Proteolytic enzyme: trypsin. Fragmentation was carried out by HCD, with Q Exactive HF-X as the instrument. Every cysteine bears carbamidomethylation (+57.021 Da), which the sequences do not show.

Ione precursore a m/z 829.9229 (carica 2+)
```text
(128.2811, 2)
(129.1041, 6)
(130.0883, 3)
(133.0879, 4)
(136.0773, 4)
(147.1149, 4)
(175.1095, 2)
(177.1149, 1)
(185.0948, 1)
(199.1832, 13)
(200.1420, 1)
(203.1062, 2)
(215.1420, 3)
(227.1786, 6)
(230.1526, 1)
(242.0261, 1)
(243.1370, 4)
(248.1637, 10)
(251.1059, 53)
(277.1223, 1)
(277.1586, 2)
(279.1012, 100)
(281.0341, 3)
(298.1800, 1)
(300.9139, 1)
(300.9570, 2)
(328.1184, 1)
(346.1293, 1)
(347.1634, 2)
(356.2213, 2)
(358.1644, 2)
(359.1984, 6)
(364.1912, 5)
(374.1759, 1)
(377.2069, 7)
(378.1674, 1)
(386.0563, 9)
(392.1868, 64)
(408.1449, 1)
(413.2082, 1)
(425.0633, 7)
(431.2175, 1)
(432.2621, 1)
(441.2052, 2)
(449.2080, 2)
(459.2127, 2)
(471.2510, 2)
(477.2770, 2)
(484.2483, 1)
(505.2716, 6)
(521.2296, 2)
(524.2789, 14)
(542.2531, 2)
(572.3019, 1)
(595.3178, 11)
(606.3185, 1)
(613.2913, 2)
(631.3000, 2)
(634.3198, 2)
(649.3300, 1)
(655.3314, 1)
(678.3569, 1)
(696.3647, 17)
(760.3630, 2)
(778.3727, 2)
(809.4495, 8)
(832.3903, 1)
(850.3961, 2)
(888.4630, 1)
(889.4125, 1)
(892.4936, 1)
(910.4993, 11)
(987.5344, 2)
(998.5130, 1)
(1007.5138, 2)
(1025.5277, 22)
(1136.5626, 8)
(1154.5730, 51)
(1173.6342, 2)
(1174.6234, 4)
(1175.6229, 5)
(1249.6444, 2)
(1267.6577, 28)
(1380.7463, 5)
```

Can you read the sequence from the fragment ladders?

Precursor (2+) at m/z 829.9229: neutral mass 1657.831 Da.

y series, C-terminal residue first, counted from water plus a proton (19.018):
y1 147.1149: +128.0971 = K
y2 248.1637: +101.0488 = T
y3 377.2069: +129.0432 = E
y4 524.2789: +147.0720 = F
y5 595.3178: +71.0389 = A
y6 696.3647: +101.0469 = T
y7 809.4495: +113.0848 = L/I
y8 910.4993: +101.0498 = T
y9 1025.5277: +115.0284 = D
y10 1154.5730: +129.0453 = E
y11 1267.6577: +113.0847 = L/I
y12 1380.7463: +113.0886 = L/I
The last y ion falls 278.09 short of MH+, which corresponds to tentatively D + Y, or F + M, or M + M(+15.99), order unknown

Series: b; read from: N-terminus; start: a proton (1.007):
b2 279.1012: +278.0939 = tentatively D + Y, or F + M, or M + M(+15.99), order unknown
b3 392.1868: +113.0856 = L/I
b4 505.2716: +113.0848 = L/I
b5 634.3198: +129.0482 = E
b7 850.3961: +216.0763 = tentatively D + T, or E + S, order unknown

These steps get as far as <278.0939>LLEDTLTAFETK, leaving the gaps open. Leu and Ile weigh the same, so both are written L.

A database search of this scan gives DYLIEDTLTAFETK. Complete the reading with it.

278.0939 Da is DY, whose residues add up to 278.090.
Its calculated mass is 1657.809 Da, and the precursor gives 1657.831.

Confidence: 99%
Assignments: 129.1041 y1-H2O; 130.0883 y1-NH3; 136.0773 imm(Y); 147.1149 y1; 199.1832 int(LI-CO); 215.1420 int(TL); 227.1786 int(LI); 230.1526 y2-H2O; 243.1370 int(IE); 248.1637 y2; 251.1059 a2; 277.1223 int(FE); 277.1586 int(YL); 279.1012 b2; 328.1184 int(EDT-H2O); 346.1293 int(EDT); 356.2213 int(LIE); 358.1644 int(IED); 359.1984 y3-H2O; 364.1912 a3; 374.1759 b3-H2O; 377.2069 y3; 392.1868 b3; 431.2175 int(DTLT); 449.2080 int(TAFE); 459.2127 int(IEDT); 471.2510 int(LIED); 477.2770 a4; 505.2716 b4; 524.2789 y4; 595.3178 y5; 606.3185 a5; 634.3198 b5; 678.3569 y6-H2O; 696.3647 y6; 809.4495 y7; 832.3903 b7-H2O; 850.3961 b7; 892.4936 y8-H2O; 910.4993 y8; 1007.5138 y9-H2O; 1025.5277 y9; 1136.5626 y10-H2O; 1154.5730 y10; 1249.6444 y11-H2O; 1267.6577 y11; 1380.7463 y12